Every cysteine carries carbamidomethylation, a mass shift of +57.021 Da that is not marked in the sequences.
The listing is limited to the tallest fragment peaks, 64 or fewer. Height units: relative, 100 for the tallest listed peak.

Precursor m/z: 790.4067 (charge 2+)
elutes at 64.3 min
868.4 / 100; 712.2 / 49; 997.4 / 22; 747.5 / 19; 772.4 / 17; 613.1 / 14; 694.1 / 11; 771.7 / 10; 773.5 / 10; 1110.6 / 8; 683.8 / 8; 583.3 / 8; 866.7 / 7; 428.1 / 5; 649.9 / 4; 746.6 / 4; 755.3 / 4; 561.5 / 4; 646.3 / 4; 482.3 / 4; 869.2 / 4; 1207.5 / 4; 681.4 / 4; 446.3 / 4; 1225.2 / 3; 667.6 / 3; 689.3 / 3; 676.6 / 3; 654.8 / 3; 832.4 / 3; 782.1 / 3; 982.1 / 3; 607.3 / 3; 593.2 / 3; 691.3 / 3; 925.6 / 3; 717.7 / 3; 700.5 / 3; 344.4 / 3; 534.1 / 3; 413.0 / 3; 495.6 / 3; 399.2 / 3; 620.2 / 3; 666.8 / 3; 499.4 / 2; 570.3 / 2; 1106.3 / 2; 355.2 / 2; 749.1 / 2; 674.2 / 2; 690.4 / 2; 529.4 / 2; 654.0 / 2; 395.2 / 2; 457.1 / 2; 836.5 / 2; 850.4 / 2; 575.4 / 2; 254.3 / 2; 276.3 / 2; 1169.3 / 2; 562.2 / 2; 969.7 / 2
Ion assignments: 482.3 is y4, 868.4 is y8, 997.4 is y9, 1110.6 is y10, 355.2 is b4, 583.3 is b6, 712.2 is b7, 850.4 is y8-H2O, 1207.5 is y11-H2O, 694.1 is b7-H2O, 613.1 is y5 or y11^2, 869.2 is y8 M+1
Suggested sequence: AALVDLEPGTMDSVR(+6)
Probability: 0.99
Calculated mass: 1578.8019 Da | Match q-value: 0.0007 | From protein: Tubulin beta-6 chain (Tubb6, Q922F4) | Location: 63-77 | Taxon: Mus musculus | Order not shown by the fragments: A1-V4, P8-M11, D12-R15

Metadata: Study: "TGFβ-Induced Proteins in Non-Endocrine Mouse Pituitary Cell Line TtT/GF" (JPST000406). Biological source: Mus musculus. The sample: strain: TtT/GF; material: cultured cells; silac mix: vehicle (light) and TGFβ (heavy); fraction: fraction 2. Protease used: trypsin. Note that the instrument was LTQ Orbitrap. Low-resolution MS/MS; allow 0.5 m/z on fragment masses.